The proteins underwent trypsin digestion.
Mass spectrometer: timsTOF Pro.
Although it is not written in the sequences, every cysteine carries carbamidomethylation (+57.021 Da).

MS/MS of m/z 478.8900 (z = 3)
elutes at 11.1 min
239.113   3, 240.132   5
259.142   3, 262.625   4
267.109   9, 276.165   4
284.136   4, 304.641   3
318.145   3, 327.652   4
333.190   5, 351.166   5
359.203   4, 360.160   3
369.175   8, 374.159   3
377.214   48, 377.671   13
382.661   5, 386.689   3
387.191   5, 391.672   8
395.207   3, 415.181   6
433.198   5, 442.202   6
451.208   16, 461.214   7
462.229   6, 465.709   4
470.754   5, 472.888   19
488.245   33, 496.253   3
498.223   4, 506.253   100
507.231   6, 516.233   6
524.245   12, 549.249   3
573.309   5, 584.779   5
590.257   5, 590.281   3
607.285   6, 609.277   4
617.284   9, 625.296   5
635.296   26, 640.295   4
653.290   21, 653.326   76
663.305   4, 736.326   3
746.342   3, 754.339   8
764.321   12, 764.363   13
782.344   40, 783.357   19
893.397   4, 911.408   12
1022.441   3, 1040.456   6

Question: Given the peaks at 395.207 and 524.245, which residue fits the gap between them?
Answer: Here the gap is 129.038, a match for glutamate (E) with its residue mass of 129.043.

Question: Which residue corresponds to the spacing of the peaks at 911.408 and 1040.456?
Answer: Between the peaks lies a gap of 129.048, matching glutamate (E), for which the residue mass is 129.043.

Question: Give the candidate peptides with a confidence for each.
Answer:
- HEKEEEFETTR	99%

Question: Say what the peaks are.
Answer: {"a2": 239.113, "y2-NH3": 259.142, "b4^2+": 262.625, "b2": 267.109, "y2": 276.165, "b5-H2O^2+": 318.145, "y3-H2O": 359.203, "y3": 377.214, "b6-H2O^2+": 382.661, "b6^2+": 391.672, "b3": 395.207, "parent-H2O^3+": 472.888, "y4-H2O": 488.245, "a4": 496.253, "y4": 506.253, "internal EKEE": 516.233, "b4": 524.245, "y9^2+": 584.779, "a5": 625.296, "y10-H2O^2+": 640.295, "b5": 653.290, "y5": 653.326, "a6": 754.339, "b6-H2O": 764.321, "y6-H2O": 764.363, "b6": 782.344, "y7-H2O": 893.397, "y7": 911.408, "y8-H2O": 1022.441, "y8": 1040.456}

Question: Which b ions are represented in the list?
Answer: b2, b3, b4, b5 and b6.

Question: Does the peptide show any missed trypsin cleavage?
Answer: It contains 1, located after K3.